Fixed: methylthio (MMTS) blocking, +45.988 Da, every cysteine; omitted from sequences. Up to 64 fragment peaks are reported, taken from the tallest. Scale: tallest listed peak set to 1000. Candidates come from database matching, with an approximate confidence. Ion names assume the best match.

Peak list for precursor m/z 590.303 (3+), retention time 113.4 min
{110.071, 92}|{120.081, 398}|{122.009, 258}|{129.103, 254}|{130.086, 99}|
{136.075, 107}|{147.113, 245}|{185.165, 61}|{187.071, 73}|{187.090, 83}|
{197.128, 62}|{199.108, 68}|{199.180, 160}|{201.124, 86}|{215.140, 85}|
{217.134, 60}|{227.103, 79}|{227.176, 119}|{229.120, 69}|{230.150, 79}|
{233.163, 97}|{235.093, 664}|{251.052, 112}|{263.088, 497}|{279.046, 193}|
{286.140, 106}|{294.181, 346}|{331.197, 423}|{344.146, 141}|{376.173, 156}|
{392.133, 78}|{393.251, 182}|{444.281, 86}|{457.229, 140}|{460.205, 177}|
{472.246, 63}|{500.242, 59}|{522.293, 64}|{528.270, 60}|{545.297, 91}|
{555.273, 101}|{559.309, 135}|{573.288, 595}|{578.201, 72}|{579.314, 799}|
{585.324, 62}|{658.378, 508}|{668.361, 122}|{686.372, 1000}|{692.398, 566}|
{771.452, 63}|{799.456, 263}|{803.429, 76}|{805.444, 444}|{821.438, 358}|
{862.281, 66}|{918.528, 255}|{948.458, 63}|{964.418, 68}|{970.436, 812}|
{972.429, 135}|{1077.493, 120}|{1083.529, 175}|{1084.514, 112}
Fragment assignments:
147.113,y1 +K
294.181,y2 +F
393.251,y3 +V
197.128,y3++
522.293,y4 +E
579.314,y5 +G
692.398,y6 +I
821.438,y7 +E
970.436,y8 +C
1083.529,y9 +I
230.150,b2 +TK
460.205,b4 +DD
573.288,b5 +I
686.372,b6 +I
799.456,b7 +I
948.458,b8 +C
1077.493,b9 +E
129.103,y1-H2O
130.086,y1-NH3
803.429,y7-H2O
555.273,b5-H2O
668.361,b6-H2O
545.297,a5
187.071,int GE
199.180,int II-CO
201.124,int DI-CO
227.176,int II
229.120,int DI
251.052,int CE-CO
279.046,int CE
286.140,int GEV
344.146,int DDI
392.133,int ICE
457.229,int DDII
120.081,imm. F
Match: TKDDIIICEIGEVFK
Assignment confidence: secure, 99%
Mods: only the fixed ones | Elemental formula: C78H129N17O25S2 | Share of listed intensity explained: 63% | Bond coverage: 12 of 14 | Species: Rattus norvegicus | Precursor neutral mass: 1767.887 Da
Probable second peptide in the scan: CLLFVDIPSK (2+), giving b2 263.088, y3 331.197, b3 376.173, y4 444.281, y5 559.309, y6 658.378, y7 805.444, y8 918.528

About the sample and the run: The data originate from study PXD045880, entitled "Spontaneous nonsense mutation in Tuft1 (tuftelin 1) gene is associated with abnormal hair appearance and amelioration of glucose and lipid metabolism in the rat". Organism(s): Rattus norvegicus. Conditions of this sample: strain: BXH6 recombinant inbred; material: liver; genotype: Tuft1 nonsense mutant. The enzyme used for digestion was trypsin. Acquisition: HCD on Orbitrap Exploris 480.